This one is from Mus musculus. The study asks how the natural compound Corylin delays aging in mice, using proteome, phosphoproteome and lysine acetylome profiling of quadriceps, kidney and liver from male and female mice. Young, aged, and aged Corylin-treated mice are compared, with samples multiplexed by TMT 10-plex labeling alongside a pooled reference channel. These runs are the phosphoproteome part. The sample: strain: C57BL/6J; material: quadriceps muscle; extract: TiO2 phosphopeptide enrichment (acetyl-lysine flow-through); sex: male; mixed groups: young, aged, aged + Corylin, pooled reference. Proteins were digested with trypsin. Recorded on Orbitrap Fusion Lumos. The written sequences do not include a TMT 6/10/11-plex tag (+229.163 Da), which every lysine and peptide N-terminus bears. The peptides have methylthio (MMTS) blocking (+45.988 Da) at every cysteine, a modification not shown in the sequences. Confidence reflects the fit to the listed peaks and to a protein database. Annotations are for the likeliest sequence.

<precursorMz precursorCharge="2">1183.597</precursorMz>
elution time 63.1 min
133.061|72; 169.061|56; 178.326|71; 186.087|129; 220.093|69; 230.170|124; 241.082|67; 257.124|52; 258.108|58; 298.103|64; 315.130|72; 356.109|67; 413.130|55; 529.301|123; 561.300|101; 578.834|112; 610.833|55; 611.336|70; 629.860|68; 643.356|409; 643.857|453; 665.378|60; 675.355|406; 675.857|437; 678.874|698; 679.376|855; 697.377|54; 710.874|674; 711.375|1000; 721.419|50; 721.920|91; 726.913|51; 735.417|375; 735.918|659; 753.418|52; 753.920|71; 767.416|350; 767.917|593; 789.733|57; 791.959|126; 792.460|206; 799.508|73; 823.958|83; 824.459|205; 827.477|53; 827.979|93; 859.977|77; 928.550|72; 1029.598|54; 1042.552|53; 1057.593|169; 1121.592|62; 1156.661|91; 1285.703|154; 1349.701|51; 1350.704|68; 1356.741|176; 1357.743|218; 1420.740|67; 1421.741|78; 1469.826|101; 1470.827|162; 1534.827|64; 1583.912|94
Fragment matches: 133.061 [y1+]; 220.093 [y2+]; 1121.592 [b5+]; 1349.701 [b7+]; 1420.740 [b8+]; 710.874 [b8++]; 767.416 [b9++]; 823.958 [b10++]; 799.508 [b3-CH4SO+]; 928.550 [b4-CH4SO+]; 1057.593 [b5-CH4SO+]; 1156.661 [b6-CH4SO+]; 1285.703 [b7-CH4SO+]; 1356.741 [b8-CH4SO+]; 1469.826 [b9-CH4SO+]; 230.170 [tag ion]; 711.375 [b8++ isotope]; 767.917 [b9++ isotope]; 1350.704 [b7+ isotope]; 1357.743 [b8-CH4SO+ isotope]; 1421.741 [b8+ isotope]; 1470.827 [b9-CH4SO+ isotope]
Interpretation: M[Oxidation]KEEEVEALLAGQEDSN - very likely, 85% / something else - long shot, 15%
Theoretical neutral mass: 2365.1725 Da | Explained intensity: 39% | Bonds covered: 7 of 16 | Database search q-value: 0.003 | Protein: Myosin light chain 1/3, skeletal muscle isoform (Myl1, P05977) | Residues: 157-173